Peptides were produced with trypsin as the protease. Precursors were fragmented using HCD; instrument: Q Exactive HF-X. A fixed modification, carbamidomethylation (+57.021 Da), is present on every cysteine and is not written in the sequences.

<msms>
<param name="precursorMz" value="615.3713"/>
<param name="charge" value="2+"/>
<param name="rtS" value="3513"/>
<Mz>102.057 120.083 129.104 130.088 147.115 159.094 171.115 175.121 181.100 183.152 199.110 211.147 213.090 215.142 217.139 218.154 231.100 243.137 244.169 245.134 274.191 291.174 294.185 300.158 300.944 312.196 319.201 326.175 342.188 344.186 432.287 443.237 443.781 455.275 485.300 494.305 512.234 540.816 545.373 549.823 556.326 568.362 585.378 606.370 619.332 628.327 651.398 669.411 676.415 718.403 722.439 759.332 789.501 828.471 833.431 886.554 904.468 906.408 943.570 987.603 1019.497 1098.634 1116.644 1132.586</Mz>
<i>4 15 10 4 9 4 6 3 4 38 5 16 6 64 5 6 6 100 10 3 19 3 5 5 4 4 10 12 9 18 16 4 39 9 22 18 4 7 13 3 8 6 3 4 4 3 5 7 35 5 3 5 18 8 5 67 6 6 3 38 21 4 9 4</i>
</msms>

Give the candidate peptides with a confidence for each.
IETPIMILTAK
P(correct): 0.99

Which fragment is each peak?
- 102.06: imm. E
- 129.10: y1-H2O
- 130.09: y1-NH3
- 147.12: y1
- 171.12: internal-TP-CO
- 181.10: internal-TP-H2O
- 183.15: internal-PI-CO
- 199.11: internal-TP
- 211.15: internal-PI
- 213.09: internal-ET-H2O
- 215.14: a2
- 217.14: internal-IM-CO
- 218.15: y2
- 231.10: internal-ET
- 243.14: b2
- 245.13: internal-IM
- 294.19: internal-TPI-H2O
- 312.20: internal-TPI
- 319.20: y3
- 326.18: b3-H2O
- 342.19: internal-PIM
- 344.19: b3
- 432.29: y4
- 443.24: internal-TPIM
- 443.78: y8^2+
- 455.28: internal-PIMI
- 485.30: y9-H2O^2+
- 494.31: y9^2+
- 545.37: y5
- 549.82: y10-H2O^2+
- 568.36: internal-PIMIL
- 606.37: precursor-H2O^2+
- 669.41: internal-PIMILT
- 676.42: y6
- 789.50: y7
- 886.55: y8
- 987.60: y9
- 1098.63: y10-H2O
- 1116.64: y10

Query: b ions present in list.
b2 and b3.

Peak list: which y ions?
y1, y2, y3, y4, y5, y6, y7, y8, y9 and y10.

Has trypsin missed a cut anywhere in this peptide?
Zero.

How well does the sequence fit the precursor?
Calculation gives m/z 615.3623, hence an error of +14.6 ppm.